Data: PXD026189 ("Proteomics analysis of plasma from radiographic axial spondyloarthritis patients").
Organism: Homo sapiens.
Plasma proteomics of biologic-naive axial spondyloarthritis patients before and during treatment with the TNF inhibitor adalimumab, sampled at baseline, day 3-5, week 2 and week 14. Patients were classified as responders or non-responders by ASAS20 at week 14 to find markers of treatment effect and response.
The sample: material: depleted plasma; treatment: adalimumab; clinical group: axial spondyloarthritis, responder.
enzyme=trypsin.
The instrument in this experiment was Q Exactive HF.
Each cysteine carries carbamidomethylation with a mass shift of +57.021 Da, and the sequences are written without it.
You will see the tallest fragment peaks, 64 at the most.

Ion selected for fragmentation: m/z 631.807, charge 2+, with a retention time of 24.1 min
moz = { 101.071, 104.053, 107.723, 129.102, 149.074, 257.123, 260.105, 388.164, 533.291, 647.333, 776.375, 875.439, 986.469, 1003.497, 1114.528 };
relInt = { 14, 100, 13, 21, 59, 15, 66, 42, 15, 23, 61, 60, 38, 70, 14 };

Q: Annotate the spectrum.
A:
533.291 → y5
647.333 → y6 +N
776.375 → y7 +E
875.439 → y8 +V
1003.497 → y9 +Q
260.105 → b2 +MQ
388.164 → b3 +Q
129.102 → y1-H2O
986.469 → y9-NH3
1114.528 → y10-NH3
257.123 → int. QQ
101.071 → Imm-Q
104.053 → Imm-M

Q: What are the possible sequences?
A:
#1 MQQVENGLSEK [confident]

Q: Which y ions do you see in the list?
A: y5, y6, y7, y8 and y9.

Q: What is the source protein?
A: Plasma serine protease inhibitor (SERPINA5, P05154), residues 275 to 285.

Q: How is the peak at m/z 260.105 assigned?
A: It is b2 at m/z 260.105: the first 2 residues (MQ), charge 1+.

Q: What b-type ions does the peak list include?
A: b2 and b3.